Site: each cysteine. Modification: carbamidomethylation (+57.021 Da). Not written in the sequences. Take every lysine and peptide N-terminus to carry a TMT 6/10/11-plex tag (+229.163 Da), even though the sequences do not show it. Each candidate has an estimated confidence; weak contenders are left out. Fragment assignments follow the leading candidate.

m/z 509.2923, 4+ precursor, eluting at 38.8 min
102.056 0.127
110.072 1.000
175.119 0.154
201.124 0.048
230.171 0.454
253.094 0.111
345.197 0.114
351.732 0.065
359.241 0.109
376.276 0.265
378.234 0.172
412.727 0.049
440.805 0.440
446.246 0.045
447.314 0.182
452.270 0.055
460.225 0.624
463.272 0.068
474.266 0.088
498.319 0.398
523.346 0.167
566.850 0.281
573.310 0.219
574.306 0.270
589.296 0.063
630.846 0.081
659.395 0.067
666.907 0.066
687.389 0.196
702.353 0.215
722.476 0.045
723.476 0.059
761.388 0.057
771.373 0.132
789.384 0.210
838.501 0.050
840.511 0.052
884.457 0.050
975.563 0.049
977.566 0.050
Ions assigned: 110.07 -> Imm-H; 460.23 -> b2; 230.17 -> whole tag; 440.81 -> y3^2; 498.32 -> y4^2; 566.85 -> y5^2; 376.28 -> y1; 573.31 -> b3; 702.35 -> b4; 789.38 -> b5; 378.23 -> y5^3; 523.35 -> y2; 771.37 -> b5-H2O; 102.06 -> Imm-E; 345.20 -> b1; 253.09 -> int HD; 666.91 -> y7^2; 761.39 -> a5; 884.46 -> b6-H2O; 201.12 -> int SL
Plausible peptides:
1. DDIESLHDKFK	99%
PTMs: only the fixed ones
Molecular formula: C83[13C]12H151N18[15N]3O27
Monoisotopic mass: 2033.1402 Da
Intensity explained: 74%
Bond coverage: 10 of 10
Protein: Cytoplasmic dynein 1 heavy chain 1 (Dync1h1, Q9JHU4)
Protein's organism: Mus musculus
Precursor neutral mass: 2033.140 Da

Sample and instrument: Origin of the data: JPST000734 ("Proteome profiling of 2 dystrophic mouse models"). Sample species: Mus musculus. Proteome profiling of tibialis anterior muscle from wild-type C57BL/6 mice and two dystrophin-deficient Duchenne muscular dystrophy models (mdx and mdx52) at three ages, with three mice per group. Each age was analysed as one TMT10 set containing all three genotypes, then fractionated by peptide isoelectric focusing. Recorded for this sample: strain: C57BL/6 background; material: tibialis anterior muscle; health: mixed: healthy and Duchenne muscular dystrophy models; time: 80 weeks of age; multiplexed genotypes: wild type, mdx, mdx52 (3 mice each); fraction: IEF fraction 57. Digest: trypsin. Data were collected with HCD fragmentation on Q Exactive.